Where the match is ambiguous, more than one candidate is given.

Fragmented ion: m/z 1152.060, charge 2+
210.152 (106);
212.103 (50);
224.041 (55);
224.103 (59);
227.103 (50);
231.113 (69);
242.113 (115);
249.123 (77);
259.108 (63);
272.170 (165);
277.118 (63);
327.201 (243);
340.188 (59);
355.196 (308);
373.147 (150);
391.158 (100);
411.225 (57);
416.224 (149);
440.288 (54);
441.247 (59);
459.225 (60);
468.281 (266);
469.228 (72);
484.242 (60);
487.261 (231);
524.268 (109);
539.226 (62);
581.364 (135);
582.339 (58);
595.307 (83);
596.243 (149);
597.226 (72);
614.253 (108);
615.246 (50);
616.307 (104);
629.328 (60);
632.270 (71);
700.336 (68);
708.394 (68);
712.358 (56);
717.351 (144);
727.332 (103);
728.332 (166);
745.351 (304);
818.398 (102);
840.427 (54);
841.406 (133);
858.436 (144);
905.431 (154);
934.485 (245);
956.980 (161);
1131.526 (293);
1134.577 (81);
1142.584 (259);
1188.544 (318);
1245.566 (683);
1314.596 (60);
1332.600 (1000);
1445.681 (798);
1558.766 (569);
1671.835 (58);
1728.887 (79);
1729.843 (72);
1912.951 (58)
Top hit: EFNPSGIILSGGPESTTEAGSPR [0.99]
Molecular formula: C98H155N27O37
Calculated mass: 2302.1077 Da
Explained intensity: 75%
Bonds covered: 17 of 22
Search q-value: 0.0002
Neutral mass: 2302.105 Da
Order not fixed by the main ion series: E1-F2, P4-S5, P13-E14, G20-S21, P22-R23
Assigned peaks: internal NP (212.103), internal PSG-H2O (224.103), internal PE (227.103), internal PSG (242.113), a2 (249.123), b2-H2O (259.108), y2 (272.170), b2 (277.118), internal PSGI (355.196), b3-H2O (373.147), b3 (391.158), y4 (416.224), internal PSGII (468.281), y5 (487.261), internal PSGIIL (581.364), b6-H2O (614.253), b6-NH3 (615.246), y6 (616.307), b6 (632.270), y7 (717.351), b7-H2O (727.332), b7 (745.351), y8 (818.398), b8-H2O (840.427), b8-NH3 (841.406), b8 (858.436), y9 (905.431), y20(2+) (956.980), y11 (1131.526), y12 (1188.544), y13 (1245.566), y14-H2O (1314.596), y14 (1332.600), y15 (1445.681), y16 (1558.766), y17 (1671.835), y18 (1728.887), y20 (1912.951)

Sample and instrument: Proteolytic enzyme: trypsin. Tandem mass spectra were obtained on Q Exactive HF.